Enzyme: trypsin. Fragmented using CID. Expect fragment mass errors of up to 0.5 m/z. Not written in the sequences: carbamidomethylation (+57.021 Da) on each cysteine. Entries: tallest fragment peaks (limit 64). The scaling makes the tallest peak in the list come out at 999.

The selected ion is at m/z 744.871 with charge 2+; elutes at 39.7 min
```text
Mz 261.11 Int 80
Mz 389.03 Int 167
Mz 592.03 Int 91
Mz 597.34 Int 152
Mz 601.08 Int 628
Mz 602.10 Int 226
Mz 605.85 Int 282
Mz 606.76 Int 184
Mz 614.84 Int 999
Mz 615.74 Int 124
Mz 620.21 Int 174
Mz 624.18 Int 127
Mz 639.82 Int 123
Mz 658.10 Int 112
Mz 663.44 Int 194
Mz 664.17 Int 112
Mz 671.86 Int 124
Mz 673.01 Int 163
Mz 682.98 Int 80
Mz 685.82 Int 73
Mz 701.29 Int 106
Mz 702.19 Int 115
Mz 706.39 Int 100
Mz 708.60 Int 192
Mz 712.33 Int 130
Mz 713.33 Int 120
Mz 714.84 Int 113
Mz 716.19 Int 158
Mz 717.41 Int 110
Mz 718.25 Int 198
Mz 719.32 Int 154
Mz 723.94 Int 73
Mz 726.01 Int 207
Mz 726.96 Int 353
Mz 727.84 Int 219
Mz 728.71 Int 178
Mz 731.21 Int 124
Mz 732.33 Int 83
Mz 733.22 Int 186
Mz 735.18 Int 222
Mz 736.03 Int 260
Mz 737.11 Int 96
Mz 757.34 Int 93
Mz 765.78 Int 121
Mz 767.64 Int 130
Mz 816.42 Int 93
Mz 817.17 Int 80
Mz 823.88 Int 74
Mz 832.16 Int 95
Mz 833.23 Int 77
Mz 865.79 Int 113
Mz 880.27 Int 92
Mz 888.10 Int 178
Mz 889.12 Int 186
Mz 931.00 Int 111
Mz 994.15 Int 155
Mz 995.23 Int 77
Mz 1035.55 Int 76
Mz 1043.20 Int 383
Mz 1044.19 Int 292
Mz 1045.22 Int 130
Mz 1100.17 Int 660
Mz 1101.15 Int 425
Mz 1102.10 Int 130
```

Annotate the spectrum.
601.08 -> y5, 716.19 -> y6, 817.17 -> y7, 1043.20 -> y9, 1100.17 -> y10, 614.84 -> y11(2+), 261.11 -> b2, 389.03 -> b3, 888.10 -> b8, 602.10 -> y5 iso1, 1044.19 -> y9 iso1, 1101.15 -> y10 iso1

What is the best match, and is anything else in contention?
FLQGPETDPETVR (confidence 95%)

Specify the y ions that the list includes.
y5, y6, y7, y9, y10 and y11.

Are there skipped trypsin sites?
It has none.

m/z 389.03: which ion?
m/z 389.03 is due to b3, that is, the first 3 residues (FLQ), charge 1+.